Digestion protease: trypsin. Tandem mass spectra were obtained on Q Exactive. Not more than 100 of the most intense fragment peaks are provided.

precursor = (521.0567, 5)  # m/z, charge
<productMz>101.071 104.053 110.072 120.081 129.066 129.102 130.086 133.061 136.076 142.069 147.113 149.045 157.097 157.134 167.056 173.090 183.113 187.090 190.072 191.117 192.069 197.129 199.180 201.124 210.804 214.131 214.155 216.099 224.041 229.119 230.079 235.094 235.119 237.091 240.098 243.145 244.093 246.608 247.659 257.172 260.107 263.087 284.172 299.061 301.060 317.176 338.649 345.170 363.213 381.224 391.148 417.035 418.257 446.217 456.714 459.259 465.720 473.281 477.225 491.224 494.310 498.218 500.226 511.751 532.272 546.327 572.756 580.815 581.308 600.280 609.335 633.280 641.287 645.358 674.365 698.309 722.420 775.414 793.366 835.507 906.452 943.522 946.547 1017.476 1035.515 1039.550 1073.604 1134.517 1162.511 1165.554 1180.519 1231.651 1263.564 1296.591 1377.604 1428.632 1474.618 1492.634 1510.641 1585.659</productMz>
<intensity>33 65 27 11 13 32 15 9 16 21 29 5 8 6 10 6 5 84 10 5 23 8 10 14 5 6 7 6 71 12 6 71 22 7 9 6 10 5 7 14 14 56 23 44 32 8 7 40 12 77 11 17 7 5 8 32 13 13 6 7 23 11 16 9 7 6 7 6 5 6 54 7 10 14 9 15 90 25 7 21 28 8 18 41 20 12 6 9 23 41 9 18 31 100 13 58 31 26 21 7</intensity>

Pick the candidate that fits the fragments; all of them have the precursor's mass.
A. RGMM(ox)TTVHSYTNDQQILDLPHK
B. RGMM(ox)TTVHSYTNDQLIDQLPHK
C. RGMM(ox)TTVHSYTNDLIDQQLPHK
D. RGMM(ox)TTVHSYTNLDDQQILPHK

A.

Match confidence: near certain
Peak labels:
722.420 y6
381.224 y3
104.053 M immonium
609.335 y5
1017.476 b9
345.170 b3
101.071 Q immonium
129.102 y1-H2O
1263.564 b11-H2O
147.113 y1
110.072 H immonium
1492.634 b13-H2O
494.310 y4
1162.511 b10-H2O
284.172 y2
1510.641 b13
835.507 y7
946.547 y8-NH3
500.226 b9-H2O^2+
136.076 Y immonium
130.086 y1-NH3
698.309 b12^2+
1377.604 b12-H2O
465.720 b8^2+
473.281 y8-H2O^2+
363.213 y3-H2O
641.287 b11^2+
1180.519 b10
317.176 a3
456.714 b8-H2O^2+
793.366 b7
247.659 y4^2+
338.649 b6-H2O^2+
418.257 y7^2+
173.090 b3^2+
1073.604 y9-H2O
214.131 b2
246.608 b4^2+
191.117 y3^2+